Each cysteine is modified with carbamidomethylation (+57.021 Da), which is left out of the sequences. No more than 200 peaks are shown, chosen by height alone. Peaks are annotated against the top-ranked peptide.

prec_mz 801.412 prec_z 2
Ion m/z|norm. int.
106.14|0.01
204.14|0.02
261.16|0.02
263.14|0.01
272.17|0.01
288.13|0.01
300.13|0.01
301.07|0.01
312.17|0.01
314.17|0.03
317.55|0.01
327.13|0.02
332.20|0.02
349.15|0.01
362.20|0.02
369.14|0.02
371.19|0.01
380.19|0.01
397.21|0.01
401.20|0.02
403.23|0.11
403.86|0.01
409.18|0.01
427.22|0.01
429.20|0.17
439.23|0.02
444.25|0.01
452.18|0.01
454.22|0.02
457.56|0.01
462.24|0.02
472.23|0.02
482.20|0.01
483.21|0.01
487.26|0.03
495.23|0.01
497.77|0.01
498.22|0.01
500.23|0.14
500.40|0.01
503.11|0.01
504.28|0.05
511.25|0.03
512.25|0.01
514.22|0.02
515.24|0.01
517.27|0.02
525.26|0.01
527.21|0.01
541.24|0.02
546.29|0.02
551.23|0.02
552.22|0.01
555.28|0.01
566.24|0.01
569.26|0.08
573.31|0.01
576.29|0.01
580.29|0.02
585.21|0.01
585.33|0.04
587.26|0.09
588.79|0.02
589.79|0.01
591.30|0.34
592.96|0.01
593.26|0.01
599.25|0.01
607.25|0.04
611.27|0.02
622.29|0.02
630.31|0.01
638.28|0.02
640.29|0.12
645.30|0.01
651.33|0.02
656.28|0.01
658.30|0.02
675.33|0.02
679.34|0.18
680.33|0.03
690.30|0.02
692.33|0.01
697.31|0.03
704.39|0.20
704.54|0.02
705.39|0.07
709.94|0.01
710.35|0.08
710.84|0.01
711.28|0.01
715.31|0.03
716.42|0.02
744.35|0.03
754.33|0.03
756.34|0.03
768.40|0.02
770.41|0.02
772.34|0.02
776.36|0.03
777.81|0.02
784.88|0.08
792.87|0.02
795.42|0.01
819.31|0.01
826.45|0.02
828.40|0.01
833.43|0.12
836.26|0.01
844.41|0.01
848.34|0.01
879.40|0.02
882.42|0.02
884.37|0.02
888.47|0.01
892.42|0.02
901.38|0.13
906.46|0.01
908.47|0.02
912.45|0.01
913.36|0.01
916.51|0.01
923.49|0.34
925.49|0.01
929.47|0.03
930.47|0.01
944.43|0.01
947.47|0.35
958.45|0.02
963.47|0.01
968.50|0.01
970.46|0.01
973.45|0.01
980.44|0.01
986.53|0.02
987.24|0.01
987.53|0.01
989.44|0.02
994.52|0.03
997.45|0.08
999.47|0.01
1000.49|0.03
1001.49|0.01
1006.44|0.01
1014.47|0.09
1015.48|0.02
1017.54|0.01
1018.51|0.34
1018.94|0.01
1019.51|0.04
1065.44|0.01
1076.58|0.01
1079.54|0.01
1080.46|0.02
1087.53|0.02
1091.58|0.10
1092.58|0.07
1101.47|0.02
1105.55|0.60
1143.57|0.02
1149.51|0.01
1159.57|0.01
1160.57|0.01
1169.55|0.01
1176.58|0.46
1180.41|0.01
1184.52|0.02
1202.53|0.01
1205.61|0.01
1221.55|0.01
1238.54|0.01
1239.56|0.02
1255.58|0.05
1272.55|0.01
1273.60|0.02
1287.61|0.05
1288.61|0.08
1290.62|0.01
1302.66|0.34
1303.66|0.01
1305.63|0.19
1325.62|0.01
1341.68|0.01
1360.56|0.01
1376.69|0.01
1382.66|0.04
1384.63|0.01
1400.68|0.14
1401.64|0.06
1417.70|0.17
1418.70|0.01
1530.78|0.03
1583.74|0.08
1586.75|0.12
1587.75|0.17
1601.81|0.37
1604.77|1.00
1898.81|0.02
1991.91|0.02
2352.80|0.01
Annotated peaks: 585.33 y5, 826.45 y8 +GPS, 923.49 y9 +P, 994.52 y10 +A, 497.77 y10^2+, 1091.58 y11 +P, 546.29 y11^2+, 1205.61 y12 +N, 1302.66 y13 +P, 1417.70 y14 +D, 1530.78 y15 +L, 397.21 b4, 511.25 b5 +N, 679.34 b7 +PA, 1341.68 b14, 906.46 y9-NH3, 1400.68 y14-NH3, 912.45 b10-H2O, 999.47 b11-H2O, 1601.81 prec, 512.25 b5 isotope, 1092.58 y11 isotope, 1303.66 y13 isotope, 1418.70 y14 isotope
Candidate peptides:
- ALDPNPAPGPSPLNNK 99%
Modified residues: none
Bond coverage: 10 of 15
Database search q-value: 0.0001
Protein match: RhoGAP-domain-containing protein (PDIGIT_LOCUS7163, A0A9W4UEZ5)
Species: Periconia digitata
Order not fixed by the main ion series: G9-S11, P12-N14, N15-K16

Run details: Sampled organism(s): Periconia digitata. Sample details: strain: Y3 (CNCM I-4278); material: mycelium. Digestion protease: trypsin. Acquired on timsTOF Pro.